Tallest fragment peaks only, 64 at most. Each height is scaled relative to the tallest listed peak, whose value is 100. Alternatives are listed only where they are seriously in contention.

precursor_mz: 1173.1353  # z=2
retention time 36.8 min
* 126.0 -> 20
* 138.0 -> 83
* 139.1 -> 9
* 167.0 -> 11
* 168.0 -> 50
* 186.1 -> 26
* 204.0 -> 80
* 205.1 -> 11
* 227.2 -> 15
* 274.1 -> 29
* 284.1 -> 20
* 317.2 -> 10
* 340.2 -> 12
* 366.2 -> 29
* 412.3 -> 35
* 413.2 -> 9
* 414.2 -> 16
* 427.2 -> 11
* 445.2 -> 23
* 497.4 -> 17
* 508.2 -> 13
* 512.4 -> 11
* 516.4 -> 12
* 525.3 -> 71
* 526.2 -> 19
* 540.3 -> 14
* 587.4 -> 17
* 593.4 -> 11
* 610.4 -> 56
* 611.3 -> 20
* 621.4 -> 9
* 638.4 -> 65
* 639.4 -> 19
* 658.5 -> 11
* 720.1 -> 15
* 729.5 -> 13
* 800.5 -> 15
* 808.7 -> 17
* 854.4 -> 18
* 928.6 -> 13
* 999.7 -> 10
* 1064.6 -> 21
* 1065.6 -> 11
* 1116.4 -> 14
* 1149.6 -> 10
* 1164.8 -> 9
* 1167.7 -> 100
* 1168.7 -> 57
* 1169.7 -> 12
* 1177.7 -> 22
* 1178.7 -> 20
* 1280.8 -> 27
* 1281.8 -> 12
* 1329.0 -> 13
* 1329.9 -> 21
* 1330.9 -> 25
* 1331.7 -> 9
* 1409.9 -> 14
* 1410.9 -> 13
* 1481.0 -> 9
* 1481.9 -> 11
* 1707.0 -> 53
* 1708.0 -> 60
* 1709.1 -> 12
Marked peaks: 1167.7: y14, 1708.0: y19 iso1, 1168.7: y14 iso1, 1707.0: y19, 1280.8: y15, 445.2: y5, 639.4: b6, 587.4: y7, 800.5: y10, 1409.9: y16, 1410.9: y16 iso1, 508.2: b5-H2O, 729.5: y9, 928.6: y11, 1281.8: y15 iso1, 516.4: y6, 340.2: b3, 1065.6: b10, 427.2: y5-H2O, 658.5: y8, 999.7: y12, 317.2: y3, 621.4: b6-H2O, 1481.0: y17
Top candidate: LPEGQ[Deamidated]LPEAELPAAKAAAAAGAGLK (confidence 25%); alternatively LPEGQLPEAELPAAKAAAAAGAGLK with an M+1 precursor (confidence 10%); alternatively something else (confidence 65%)
The 1 Da shift has two readings: isotope or deamidation.
Measured neutral mass: 2344.256 Da

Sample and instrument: The origin of the sample is Mus musculus. The study asks how the peripheral nerve myelin proteome changes with ageing in mice. Myelin fractions were isolated from pooled sciatic nerves of young (2-3 months) and old (18 months) mice, with three pools per age, and analysed by label-free proteomics. Sample details: strain: C57BL/6J; material: sciatic nerve myelin fraction (pooled nerves); extract: myelin isolated by sucrose gradient ultracentrifugation. The protease here was trypsin. Fragmentation was carried out by HCD, with Orbitrap Fusion Lumos as the instrument. Expect fragment mass errors of up to 0.5 m/z.